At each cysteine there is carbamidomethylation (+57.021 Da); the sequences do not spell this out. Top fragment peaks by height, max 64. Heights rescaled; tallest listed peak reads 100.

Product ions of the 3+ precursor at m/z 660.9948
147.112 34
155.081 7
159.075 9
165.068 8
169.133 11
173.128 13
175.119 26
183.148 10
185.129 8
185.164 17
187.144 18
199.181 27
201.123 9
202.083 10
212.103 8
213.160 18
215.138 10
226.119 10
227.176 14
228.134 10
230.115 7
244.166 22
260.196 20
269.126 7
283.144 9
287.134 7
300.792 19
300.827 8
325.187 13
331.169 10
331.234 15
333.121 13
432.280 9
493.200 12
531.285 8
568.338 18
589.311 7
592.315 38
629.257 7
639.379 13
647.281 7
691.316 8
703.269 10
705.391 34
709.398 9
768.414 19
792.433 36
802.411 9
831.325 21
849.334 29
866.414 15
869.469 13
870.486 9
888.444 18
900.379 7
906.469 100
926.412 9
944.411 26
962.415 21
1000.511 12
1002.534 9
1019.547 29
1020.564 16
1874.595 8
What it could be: {"AGGTGEM[Oxidation]TQLLNSLCTAIK": "very high, 99%"}
Bond coverage: 11 of 18 | Taxon: Rattus norvegicus | Residues whose order the peaks leave open: A1-T4, G5-Q9
Peak labels: {"y1": 147.112, "GT internal": 159.075, "SL-CO internal": 173.128, "AI internal": 185.129, "LL-CO internal": 199.181, "SL internal": 201.123, "NS internal": 202.083, "TQ-H2O internal": 212.103, "LL internal": 227.176, "LN internal": 228.134, "TQ internal": 230.115, "y2": 260.196, "b4-H2O": 269.126, "b4": 287.134, "y3": 331.234, "CTA internal": 333.121, "y4": 432.280, "y5": 592.315, "b8-H2O": 703.269, "y6": 705.391, "y7": 792.433, "b9-H2O": 831.325, "b9": 849.334, "y8-H2O": 888.444, "y8": 906.469, "b10-H2O": 944.411, "b10": 962.415, "y9-NH3": 1002.534, "y9": 1019.547}

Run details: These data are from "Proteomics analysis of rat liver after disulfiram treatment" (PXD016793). Source species: Rattus norvegicus. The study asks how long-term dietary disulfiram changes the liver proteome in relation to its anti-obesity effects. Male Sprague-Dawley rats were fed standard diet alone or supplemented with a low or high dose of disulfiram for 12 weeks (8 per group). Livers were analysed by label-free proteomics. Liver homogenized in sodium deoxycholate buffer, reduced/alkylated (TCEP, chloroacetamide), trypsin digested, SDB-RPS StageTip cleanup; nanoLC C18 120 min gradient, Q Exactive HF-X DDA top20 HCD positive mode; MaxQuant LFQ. Recorded for this sample: strain: Sprague-Dawley; material: liver; treatment: none (standard diet alone); dose: 0 mg/kg body weight; medium: standard diet; time: 12 weeks. For digestion, trypsin was used. The experiment used HCD for fragmentation.